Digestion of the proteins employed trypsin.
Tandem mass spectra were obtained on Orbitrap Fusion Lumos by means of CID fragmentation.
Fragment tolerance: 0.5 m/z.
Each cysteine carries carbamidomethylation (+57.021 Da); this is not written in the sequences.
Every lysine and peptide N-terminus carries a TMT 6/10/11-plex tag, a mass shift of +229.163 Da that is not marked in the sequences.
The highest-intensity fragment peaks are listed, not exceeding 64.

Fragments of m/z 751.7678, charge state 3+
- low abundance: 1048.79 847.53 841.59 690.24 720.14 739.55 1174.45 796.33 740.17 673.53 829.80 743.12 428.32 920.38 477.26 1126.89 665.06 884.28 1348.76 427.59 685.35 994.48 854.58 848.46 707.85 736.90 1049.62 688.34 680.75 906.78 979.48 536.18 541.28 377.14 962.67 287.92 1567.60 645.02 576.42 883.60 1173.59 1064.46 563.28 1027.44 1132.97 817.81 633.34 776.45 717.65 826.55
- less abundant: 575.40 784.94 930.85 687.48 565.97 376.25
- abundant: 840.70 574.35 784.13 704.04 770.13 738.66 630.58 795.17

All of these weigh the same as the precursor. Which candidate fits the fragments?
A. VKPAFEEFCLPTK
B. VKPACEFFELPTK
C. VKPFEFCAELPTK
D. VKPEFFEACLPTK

A fits best.

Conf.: 99%
Fragment annotation:
376.25  y1 +K
477.26  y2 +T
574.35  y3 +P
287.92  y3++
687.48  y4 +L
847.53  y5 +C
994.48  y6 +F
854.58  b4
565.97  b6++ +FE
630.58  b7++ +E
704.04  b8++ +F
784.13  b9++ +C
840.70  b10++ +L
930.85  b12-H2O++ or b12-NH3++
377.14  y1 M+1
575.40  y3 M+1
688.34  y4 M+1
848.46  y5 M+1